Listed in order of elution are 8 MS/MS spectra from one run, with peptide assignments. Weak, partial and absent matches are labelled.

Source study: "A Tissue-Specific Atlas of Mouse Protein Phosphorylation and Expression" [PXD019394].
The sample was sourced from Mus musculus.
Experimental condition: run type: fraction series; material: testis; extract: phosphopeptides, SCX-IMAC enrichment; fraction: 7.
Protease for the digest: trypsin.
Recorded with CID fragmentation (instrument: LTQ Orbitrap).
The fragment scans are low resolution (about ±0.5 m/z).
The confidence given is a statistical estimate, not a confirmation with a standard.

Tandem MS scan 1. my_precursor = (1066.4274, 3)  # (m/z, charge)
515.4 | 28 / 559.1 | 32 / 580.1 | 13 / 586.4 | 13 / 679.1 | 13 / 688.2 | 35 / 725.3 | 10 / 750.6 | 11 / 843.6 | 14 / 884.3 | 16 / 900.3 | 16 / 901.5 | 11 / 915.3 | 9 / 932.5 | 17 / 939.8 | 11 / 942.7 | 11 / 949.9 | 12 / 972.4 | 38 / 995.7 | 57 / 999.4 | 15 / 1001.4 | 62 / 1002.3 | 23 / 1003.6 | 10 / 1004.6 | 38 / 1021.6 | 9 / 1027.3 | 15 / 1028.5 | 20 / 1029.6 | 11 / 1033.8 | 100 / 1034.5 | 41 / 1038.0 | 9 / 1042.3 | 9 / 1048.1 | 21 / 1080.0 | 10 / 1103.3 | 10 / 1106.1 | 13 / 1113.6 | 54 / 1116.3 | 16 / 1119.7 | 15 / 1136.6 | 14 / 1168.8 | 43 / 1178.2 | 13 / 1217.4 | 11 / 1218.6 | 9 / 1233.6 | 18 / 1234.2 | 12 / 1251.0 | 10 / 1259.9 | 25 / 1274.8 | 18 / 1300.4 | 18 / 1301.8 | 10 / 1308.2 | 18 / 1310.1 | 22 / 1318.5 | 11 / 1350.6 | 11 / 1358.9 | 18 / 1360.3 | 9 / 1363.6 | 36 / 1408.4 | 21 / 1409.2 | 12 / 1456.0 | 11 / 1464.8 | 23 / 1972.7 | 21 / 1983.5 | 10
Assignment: APTLAEMEEMNTS[+79.9663]EEEES[+79.9663]PC[+57.0215]GEVALKR, 0.50; else APTLAEMEEMNT[+79.9663]S[+79.9663]EEEESPC[+57.0215]GEVALKR, 0.30; else APTLAEMEEMNT[+79.9663]SEEEES[+79.9663]PC[+57.0215]GEVALKR, 0.10
Labelled peaks, taking the likeliest candidate:
ion	m/z
y9(2+)	515.4
y5	586.4
y8	932.5
b9	972.4
b17(2+)	1001.4
y25-18(3+)	1004.6
precursor-98(3+)	1033.8
y17(2+)	1048.1
b10	1103.3
y18(2+)	1113.6
y19(2+)	1178.2
b11	1217.4
y21(2+)	1308.2
b12	1318.5
y22-18(2+)	1363.6
y23(2+)	1408.4
y24(2+)	1464.8

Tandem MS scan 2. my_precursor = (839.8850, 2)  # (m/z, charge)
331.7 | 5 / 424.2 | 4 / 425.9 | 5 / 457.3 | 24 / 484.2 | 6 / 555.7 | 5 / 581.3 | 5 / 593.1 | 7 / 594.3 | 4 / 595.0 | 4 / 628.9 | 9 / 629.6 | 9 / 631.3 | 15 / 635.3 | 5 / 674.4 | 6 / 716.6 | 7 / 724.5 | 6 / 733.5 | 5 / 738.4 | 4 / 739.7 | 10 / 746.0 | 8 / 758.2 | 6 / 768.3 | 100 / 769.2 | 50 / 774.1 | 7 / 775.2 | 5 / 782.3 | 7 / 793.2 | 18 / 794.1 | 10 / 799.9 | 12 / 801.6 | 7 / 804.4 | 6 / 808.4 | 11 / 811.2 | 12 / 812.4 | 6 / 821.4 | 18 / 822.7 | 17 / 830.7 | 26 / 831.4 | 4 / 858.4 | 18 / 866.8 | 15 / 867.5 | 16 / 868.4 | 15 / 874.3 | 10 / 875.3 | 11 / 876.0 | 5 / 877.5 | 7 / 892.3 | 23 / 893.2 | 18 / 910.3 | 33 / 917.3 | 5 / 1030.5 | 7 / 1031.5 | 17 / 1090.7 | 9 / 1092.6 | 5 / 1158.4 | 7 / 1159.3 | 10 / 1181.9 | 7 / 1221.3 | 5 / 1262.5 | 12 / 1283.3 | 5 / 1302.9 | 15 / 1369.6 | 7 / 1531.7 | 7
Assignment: ESSSEQYVPDVFYK as its M+1 isotope, 0.90
Calculated monoisotopic mass: 1676.7570 Da; Bonds covered: 5 of 13
Labelled peaks:
ion	m/z
y3	457.3
b6-17	631.3
y6	768.3
y6 isotope	769.2
b7-18	793.2
b7-18 isotope	794.1
b7	811.2
y7	867.5
b8-18	892.3
b8	910.3
y8	1030.5
y9	1158.4
b11	1221.3

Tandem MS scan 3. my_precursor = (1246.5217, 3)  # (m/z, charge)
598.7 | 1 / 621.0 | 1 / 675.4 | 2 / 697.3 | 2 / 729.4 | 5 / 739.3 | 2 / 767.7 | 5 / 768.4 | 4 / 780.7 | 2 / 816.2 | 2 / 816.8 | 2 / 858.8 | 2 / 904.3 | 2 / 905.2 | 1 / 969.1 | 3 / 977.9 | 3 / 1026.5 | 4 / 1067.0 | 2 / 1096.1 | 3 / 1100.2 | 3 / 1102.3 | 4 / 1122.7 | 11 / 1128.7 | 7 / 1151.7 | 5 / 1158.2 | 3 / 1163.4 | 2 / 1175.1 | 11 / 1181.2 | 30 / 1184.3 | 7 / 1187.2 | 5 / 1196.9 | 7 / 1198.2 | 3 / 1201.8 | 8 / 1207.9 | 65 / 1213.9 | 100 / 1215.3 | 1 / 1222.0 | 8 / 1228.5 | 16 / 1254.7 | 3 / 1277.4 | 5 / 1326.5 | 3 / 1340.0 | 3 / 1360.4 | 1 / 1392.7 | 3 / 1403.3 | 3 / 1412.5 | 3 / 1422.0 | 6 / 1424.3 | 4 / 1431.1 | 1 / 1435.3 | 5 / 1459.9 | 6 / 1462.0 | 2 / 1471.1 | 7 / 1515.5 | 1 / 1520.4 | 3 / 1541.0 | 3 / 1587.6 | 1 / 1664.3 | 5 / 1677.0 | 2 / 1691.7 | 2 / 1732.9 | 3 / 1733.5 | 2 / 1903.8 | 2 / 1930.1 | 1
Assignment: SVS[+79.9663]KESVASMGADS[+79.9663]GDDFASDGSSSREDLSSQLLR, 0.20; else SVS[+79.9663]KESVASMGADSGDDFAS[+79.9663]DGSSSREDLSSQLLR, 0.15; else S[+79.9663]VSKESVASMGADSGDDFAS[+79.9663]DGSSSREDLSSQLLR, 0.15; else S[+79.9663]VSKESVASMGADS[+79.9663]GDDFASDGSSSREDLSSQLLR, 0.15
Labelled peaks, taking the likeliest candidate:
ion	m/z
y18(2+)	977.9
y19-18(2+)	1026.5
b21(2+)	1102.3
b22-17(2+) or y32-18(3+)	1122.7
precursor-98(3+)	1213.9
y25(2+)	1326.5
b28-98(2+)	1412.5
y13-18	1459.9
y28(2+)	1471.1
b33-98(2+)	1677.0
b34-98(2+)	1733.5
b19-98	1903.8

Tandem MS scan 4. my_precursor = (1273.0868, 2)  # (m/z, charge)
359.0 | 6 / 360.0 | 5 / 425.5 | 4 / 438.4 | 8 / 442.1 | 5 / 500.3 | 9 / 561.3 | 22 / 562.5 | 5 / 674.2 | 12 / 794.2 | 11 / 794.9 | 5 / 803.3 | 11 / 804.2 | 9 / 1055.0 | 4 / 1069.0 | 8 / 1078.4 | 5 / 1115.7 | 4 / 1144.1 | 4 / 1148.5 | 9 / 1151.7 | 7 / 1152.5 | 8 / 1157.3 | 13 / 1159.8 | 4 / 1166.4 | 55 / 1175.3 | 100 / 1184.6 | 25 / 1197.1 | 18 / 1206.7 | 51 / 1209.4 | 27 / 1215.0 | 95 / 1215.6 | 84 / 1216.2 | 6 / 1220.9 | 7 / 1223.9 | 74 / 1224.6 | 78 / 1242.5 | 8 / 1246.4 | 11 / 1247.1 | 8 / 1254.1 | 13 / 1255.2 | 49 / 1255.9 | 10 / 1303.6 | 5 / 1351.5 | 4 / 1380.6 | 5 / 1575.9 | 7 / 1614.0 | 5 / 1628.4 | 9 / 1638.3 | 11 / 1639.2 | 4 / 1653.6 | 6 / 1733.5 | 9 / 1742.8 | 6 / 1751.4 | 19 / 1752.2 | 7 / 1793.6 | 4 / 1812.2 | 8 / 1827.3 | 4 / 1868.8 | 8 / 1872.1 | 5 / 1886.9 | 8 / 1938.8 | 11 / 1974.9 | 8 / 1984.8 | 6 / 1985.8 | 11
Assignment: KLVNPLELGNSS[+79.9663]S[+79.9663]QDEITTPSR, 0.70; else KLVNPLELGNS[+79.9663]SS[+79.9663]QDEITTPSR, 0.15; else KLVNPLELGNS[+79.9663]S[+79.9663]SQDEITTPSR, 0.15
Labelled peaks, taking the likeliest candidate:
ion	m/z
y3	359.0
y4-18	442.1
y5	561.3
y5 isotope	562.5
y6	674.2
b7	794.2
y7	803.3
b10	1078.4
b11-17	1148.5
y20(2+)	1152.5
y21-98(2+)	1159.8
y21(2+)	1209.4
precursor-98(2+)	1223.9
y11	1380.6
y14	1638.3
y14 isotope	1639.2
y15-98	1653.6
y15-18	1733.5
b15	1742.8
y15	1751.4
y15 isotope	1752.2
b17-98	1886.9
b17	1984.8

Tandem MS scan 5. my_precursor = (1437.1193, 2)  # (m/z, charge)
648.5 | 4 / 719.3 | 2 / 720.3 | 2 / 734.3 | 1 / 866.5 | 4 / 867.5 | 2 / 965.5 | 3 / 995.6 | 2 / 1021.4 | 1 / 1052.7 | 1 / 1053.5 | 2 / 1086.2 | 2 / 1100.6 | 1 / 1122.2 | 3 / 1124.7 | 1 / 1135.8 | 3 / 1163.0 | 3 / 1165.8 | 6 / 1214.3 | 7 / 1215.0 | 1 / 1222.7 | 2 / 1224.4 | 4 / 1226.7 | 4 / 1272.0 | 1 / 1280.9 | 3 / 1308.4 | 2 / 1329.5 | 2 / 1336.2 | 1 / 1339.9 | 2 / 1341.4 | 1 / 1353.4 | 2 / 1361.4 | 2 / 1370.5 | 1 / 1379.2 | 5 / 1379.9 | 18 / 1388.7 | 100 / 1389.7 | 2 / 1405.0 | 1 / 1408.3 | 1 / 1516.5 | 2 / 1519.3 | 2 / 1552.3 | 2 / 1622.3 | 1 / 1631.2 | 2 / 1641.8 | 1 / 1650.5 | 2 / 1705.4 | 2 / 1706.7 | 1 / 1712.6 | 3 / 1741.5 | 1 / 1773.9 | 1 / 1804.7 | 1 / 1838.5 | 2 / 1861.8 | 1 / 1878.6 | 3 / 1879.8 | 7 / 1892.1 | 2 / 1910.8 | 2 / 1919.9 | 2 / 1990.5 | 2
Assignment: SEDDSAKFDS[+79.9663]NEEDTASVFAPSFGLK, 0.80
Labelled peaks:
ion	m/z
y6	648.5
y7	719.3
y8	866.5
y8 isotope	867.5
y9	965.5
y22(2+)	1214.3
y23-98(2+)	1222.7
y12	1224.4

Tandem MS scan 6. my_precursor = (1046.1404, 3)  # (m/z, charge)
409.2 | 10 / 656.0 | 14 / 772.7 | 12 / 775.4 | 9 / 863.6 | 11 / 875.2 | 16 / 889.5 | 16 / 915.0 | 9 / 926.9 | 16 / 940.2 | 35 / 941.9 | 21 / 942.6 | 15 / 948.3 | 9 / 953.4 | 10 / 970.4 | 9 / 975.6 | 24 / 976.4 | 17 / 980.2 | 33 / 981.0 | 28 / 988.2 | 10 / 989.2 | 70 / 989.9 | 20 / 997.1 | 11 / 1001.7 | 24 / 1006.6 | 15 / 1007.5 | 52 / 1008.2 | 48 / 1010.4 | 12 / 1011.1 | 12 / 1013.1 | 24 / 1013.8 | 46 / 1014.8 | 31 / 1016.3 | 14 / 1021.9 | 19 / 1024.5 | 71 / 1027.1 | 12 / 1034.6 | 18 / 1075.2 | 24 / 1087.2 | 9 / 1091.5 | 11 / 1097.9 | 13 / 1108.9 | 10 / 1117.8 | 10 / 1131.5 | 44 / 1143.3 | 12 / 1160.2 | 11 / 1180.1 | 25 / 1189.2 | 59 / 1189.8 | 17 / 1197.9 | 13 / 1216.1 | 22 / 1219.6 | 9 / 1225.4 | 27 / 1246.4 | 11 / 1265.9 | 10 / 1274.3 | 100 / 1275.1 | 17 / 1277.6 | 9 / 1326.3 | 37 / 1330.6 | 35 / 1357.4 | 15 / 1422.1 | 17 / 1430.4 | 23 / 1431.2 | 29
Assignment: LYSLLGIDLTAPSNNSS[+79.9663]PRDS[+79.9663]PC[+57.0215]KENK, 0.55; else LYSLLGIDLTAPS[+79.9663]NNSSPRDS[+79.9663]PC[+57.0215]KENK, 0.15; else LYSLLGIDLTAPSNNS[+79.9663]SPRDS[+79.9663]PC[+57.0215]KENK, 0.10
Labelled peaks, taking the likeliest candidate:
ion	m/z
y10(2+)	656.0
y6	775.4
y15(2+) or y16-98(2+)	940.2
y17-98(2+)	975.6
y16(2+)	989.2
precursor-98(3+)	1013.8
y17(2+)	1024.5
y18(2+)	1075.2
b20(2+)	1097.9
y19(2+)	1131.5
y20(2+)	1189.2
y22(2+)	1274.3
y23(2+)	1330.6

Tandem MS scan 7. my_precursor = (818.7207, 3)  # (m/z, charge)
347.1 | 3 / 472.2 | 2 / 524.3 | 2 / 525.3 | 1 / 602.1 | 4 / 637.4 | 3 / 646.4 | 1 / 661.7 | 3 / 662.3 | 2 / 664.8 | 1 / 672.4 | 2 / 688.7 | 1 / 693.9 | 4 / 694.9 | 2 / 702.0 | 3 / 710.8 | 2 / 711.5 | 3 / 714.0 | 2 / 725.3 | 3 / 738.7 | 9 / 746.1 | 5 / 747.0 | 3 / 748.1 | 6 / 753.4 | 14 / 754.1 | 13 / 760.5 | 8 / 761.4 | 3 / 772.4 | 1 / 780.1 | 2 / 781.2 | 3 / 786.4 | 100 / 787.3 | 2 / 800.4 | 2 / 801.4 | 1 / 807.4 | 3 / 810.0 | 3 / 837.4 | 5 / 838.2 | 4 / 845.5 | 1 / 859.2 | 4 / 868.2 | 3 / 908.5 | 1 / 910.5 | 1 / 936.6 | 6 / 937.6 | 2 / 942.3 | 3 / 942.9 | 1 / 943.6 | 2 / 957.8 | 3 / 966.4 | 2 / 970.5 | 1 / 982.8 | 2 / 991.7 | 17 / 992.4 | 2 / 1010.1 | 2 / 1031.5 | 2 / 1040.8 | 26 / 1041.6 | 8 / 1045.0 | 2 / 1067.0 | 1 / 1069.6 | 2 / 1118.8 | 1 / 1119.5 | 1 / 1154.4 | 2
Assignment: AFGVPVRTY[+79.9663]T[+79.9663]HEVVTLWYR, 0.40; else AFGVPVRT[+79.9663]YT[+79.9663]HEVVTLWYR, 0.40; else AFGVPVRT[+79.9663]Y[+79.9663]THEVVTLWYR, 0.15
Labelled peaks, taking the likeliest candidate:
ion	m/z
b5	472.2
y3	524.3
y9(2+)	602.1
y4	637.4
y5	738.7
b13-98(2+)	760.5
precursor-98(3+)	786.4
b14-98(2+)	810.0
y6	837.4
b14(2+)	859.2
y7	936.6
y7 isotope	937.6
y15-98(2+)	991.7
b17-98(2+)	1010.1
y15(2+)	1040.8
y17-98(2+)	1069.6

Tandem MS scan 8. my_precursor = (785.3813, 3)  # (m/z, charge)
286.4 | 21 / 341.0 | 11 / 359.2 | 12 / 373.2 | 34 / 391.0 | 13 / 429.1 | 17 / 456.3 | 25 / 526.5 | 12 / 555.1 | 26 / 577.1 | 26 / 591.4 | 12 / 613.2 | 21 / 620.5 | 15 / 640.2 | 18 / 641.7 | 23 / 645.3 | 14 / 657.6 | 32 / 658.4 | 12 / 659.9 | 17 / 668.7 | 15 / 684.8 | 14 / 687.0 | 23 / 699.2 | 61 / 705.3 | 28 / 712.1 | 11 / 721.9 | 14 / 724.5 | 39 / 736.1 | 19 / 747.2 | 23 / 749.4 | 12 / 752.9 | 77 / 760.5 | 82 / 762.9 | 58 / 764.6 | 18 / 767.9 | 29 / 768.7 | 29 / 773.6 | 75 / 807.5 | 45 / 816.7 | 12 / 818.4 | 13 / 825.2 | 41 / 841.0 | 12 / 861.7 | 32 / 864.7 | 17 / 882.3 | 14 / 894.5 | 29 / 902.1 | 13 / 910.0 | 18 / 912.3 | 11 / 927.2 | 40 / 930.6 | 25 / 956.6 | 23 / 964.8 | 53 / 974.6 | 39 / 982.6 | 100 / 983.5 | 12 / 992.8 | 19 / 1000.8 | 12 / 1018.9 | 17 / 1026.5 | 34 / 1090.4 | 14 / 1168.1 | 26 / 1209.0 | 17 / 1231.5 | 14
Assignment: SRESANQPSS[+79.9663]VLSLLQSVSER, 0.40; else SRESANQPS[+79.9663]SVLSLLQSVSER, 0.35; else SRESANQPSSVLS[+79.9663]LLQSVSER, 0.20
Labelled peaks, taking the likeliest candidate:
ion	m/z
b3	373.2
y3	391.0
y5	577.1
b6	645.3
b12-18(2+)	659.9
b12(2+)	668.7
y12(2+)	699.2
y6	705.3
precursor-98(3+)	752.9
y7	818.4
b15(2+)	825.2
y16(2+)	912.3
b18(2+)	982.6
b20(2+)	1090.4